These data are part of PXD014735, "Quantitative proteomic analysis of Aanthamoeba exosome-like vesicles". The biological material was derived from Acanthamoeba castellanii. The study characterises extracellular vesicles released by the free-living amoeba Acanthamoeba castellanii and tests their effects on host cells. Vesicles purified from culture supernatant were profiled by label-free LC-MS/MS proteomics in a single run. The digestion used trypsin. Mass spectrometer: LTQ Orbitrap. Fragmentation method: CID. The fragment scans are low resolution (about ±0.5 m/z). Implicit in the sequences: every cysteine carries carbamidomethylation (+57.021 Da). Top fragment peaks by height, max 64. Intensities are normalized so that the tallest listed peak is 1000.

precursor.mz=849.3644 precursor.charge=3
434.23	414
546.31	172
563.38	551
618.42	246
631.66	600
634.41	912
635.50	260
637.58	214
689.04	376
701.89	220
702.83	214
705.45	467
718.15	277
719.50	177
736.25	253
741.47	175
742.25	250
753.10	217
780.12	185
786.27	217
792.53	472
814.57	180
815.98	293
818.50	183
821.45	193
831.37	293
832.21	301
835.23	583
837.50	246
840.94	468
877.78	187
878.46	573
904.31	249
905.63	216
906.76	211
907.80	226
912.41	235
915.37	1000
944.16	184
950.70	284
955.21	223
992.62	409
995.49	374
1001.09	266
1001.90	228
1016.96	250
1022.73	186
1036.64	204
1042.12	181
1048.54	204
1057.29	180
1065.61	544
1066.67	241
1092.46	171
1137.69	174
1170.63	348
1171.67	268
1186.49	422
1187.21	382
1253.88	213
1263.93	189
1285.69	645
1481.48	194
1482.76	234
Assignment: CSAQVTACYEDPVCLSAAECVR, 99%
PTMs: only the fixed ones; Monoisotopic mass: 2545.0706 Da; Explained intensity: 54%; Bonds covered: 14 of 21; Protein match: Acanthaporin domain-containing protein (ACA1_325760, L8H907); Protein's organism: Acanthamoeba castellanii; Neutral mass: 2545.071 Da; Residues whose order the peaks leave open: C1-V5, Y9-E10, P12-V13, C20-V21
Assigned peaks:
434.23: y3
563.38: y4
634.41: y5
705.45: y6
792.53: y7
905.63: y8
1065.61: y9
631.66: y11^2+
689.04: y12^2+
835.23: y14^2+
915.37: y15^2+
950.70: y16^2+
1001.09: y17^2+
546.31: b5
878.46: b8
1170.63: b10
1285.69: b11
741.47: b13^2+
821.45: b14^2+
992.62: b18^2+
1057.29: b19^2+
1186.49: b21^2+
635.50: y5 isotope
1066.67: y9 isotope
1171.67: b10 isotope